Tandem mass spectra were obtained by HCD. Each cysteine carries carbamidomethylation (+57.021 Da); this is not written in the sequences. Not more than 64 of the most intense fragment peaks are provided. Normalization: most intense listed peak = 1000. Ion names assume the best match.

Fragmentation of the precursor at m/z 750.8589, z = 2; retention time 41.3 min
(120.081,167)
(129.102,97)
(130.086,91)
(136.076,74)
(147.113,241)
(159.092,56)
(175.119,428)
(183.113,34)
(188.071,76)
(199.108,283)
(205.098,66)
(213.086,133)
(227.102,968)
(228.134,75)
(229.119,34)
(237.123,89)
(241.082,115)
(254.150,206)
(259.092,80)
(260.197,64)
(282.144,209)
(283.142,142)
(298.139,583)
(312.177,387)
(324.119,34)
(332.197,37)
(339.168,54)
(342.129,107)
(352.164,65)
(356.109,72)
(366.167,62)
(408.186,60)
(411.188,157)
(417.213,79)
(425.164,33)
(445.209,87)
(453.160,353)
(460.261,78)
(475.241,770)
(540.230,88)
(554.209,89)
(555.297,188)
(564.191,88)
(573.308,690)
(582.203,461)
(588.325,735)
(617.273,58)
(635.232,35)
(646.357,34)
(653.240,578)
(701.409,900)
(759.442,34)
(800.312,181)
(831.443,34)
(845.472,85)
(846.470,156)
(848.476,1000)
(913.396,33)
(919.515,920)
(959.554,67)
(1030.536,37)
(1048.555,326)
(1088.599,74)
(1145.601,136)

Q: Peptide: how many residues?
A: It contains 12 residues.

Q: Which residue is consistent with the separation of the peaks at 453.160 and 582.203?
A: It works out to 129.043, which fits glutamate (E) (residue mass 129.043).

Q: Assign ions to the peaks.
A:
175.12 y1
312.18 y2
475.24 y3
588.33 y4
701.41 y5
848.48 y6
919.52 y7
460.26 y7^2
1048.56 y8
1145.60 y9
573.31 y9^2
241.08 b2
356.11 b3
453.16 b4
582.20 b5
653.24 b6
800.31 b7
913.40 b8
831.44 y6-NH3
1030.54 y8-H2O
564.19 b5-H2O
635.23 b6-H2O
213.09 a2
425.16 a4
554.21 a5
199.11 internal PE-CO
227.10 internal PE
298.14 internal PEA
324.12 internal EDP-H2O
332.20 internal AFL
342.13 internal EDP
445.21 internal PEAF
120.08 F immonium
136.08 Y immonium

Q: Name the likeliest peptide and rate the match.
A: {"(pyro)-QEDPEAFLLYHR": "99%"}